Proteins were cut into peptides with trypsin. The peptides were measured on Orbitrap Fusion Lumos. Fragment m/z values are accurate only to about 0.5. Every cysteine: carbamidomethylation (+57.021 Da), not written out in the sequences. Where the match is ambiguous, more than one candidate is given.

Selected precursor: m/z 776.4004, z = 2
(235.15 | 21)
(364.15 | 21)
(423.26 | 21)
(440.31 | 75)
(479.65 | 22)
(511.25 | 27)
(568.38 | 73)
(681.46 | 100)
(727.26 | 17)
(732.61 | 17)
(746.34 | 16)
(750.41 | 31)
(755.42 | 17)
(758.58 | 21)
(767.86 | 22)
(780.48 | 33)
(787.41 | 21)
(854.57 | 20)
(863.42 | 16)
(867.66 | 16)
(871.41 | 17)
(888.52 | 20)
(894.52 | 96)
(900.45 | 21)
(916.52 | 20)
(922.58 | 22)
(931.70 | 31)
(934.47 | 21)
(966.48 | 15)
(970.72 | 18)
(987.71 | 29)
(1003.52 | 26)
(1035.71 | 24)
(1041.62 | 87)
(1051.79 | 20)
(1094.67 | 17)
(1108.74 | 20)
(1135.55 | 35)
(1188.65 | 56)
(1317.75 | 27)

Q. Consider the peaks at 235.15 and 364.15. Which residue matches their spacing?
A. The spacing of 129.00 matches glutamate (E), whose residue mass is 129.04.

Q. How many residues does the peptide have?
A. A total of 14 residues.

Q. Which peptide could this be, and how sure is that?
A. YAEFFNVLGAPPAR [99%]

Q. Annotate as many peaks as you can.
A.
m/z 235.15: b2
m/z 364.15: b3
m/z 423.26: y4-NH3
m/z 440.31: y4
m/z 511.25: b4 or y5
m/z 568.38: y6
m/z 681.46: y7
m/z 755.42: b6-NH3
m/z 780.48: y8
m/z 871.41: b7
m/z 894.52: y9
m/z 966.48: b8-H2O
m/z 1041.62: y10
m/z 1188.65: y11
m/z 1317.75: y12

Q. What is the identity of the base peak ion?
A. For m/z 681.46, the assignment is y7: the last 7 residues (LGAPPAR), charge 1+.